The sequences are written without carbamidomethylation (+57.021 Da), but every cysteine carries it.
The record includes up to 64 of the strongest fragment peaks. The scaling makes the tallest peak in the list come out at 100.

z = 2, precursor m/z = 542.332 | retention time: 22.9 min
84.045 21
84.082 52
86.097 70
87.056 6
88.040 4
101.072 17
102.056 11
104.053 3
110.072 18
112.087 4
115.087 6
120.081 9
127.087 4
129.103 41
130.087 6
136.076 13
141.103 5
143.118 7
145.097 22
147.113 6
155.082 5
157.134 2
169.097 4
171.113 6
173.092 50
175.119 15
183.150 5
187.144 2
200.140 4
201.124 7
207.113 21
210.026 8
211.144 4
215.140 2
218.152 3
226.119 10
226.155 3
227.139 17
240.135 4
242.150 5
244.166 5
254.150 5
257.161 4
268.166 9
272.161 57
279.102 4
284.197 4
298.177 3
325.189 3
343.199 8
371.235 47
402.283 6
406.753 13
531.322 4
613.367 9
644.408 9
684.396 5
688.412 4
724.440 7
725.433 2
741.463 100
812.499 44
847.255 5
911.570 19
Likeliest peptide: TAVAPIERVK - 99%
Formula: C48H86N14O14
Calculated mass: 1082.6448 Da
Bond coverage: 7 of 9
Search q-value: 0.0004
Precursor neutral mass: 1082.649 Da
Residues whose order the peaks leave open: T1-A2, R8-V9
Assignments: 84.045 -> E-18 immonium; 84.082 -> K-17 immonium; 86.097 -> L/I immonium; 102.056 -> E immonium; 112.087 -> R-17 immonium; 129.103 -> y1-18; 130.087 -> y1-17; 141.103 -> int AP-28; 143.118 -> int AV-28; 145.097 -> a2; 147.113 -> y1; 155.082 -> b2-18; 169.097 -> int AP; 171.113 -> int AV; 173.092 -> b2; 183.150 -> int PI-28; 211.144 -> int PI; 242.150 -> int AVA; 244.166 -> a3; 254.150 -> b3-18; 268.166 -> int VAP; 272.161 -> b3; 325.189 -> b4-18; 343.199 -> b4; 371.235 -> y6^2+; 402.283 -> y3; 406.753 -> y7^2+; 531.322 -> y4; 644.408 -> y5; 724.440 -> y6-17; 741.463 -> y6; 812.499 -> y7; 911.570 -> y8

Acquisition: Derived from Homo sapiens. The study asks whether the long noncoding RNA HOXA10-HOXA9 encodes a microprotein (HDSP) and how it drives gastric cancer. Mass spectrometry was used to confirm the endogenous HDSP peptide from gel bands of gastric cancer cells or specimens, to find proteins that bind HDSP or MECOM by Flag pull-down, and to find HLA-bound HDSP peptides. The digest was prepared with trypsin. Run on Q Exactive HF, fragmented with HCD.